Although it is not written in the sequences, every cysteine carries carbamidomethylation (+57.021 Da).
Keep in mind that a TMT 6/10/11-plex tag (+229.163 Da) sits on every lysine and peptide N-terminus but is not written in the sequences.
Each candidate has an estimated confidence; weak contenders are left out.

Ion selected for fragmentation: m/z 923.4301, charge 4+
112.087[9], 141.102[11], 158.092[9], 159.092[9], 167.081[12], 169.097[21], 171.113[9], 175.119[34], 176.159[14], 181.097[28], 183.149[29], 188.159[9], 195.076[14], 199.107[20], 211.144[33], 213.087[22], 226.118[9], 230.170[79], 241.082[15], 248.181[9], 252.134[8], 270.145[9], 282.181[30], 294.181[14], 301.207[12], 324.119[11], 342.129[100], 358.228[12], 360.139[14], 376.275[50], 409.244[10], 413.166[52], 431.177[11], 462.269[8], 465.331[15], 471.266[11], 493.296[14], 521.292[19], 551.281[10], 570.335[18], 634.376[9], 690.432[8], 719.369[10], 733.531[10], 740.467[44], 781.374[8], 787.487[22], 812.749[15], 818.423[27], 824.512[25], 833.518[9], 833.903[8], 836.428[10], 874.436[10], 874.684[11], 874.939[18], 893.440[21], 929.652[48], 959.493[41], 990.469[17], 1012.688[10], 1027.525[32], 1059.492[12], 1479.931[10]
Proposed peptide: AGYLS[+79.9663]DGDS[+79.9663]PERPAGPPSPTSFRPYEVGPAAR
Probability: 70%
Alternatives: AGYLSDGDS[+79.9663]PERPAGPPS[+79.9663]PTSFRPYEVGPAAR [10%]
Positional isomers that this scan does not fully resolve.
Fragment ions (top candidate): 175.119 (y(1) +R) | 471.266 (y(5)) | 570.335 (y(6) +V) | 959.493 (y(9) +PYE) | 1027.525 (y(20)^2) | 812.749 (y(23)^3 +PER) | 301.207 (b(1) +A) | 358.228 (b(2) +G) | 521.292 (b(3) +Y) | 634.376 (b(4) +L) | 158.092 (y(1)-NH3) | 818.423 (b(6)-H3PO4) | 990.469 (b(8)-H3PO4) | 493.296 (a(3)) | 226.118 (int. PAG) | 252.134 (int. GPP) | 112.087 (immonium R-NH3) | 230.170 (whole tag)

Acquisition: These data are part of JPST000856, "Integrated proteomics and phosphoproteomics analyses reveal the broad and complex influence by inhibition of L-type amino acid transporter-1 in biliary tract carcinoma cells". The sample comes from Homo sapiens. Recorded for this sample: strain: KKU-100; material: biliary tract cancer cells; extract: IMAC phosphopeptide enrichment. Cleavage enzyme: trypsin. Instrument = Q Exactive.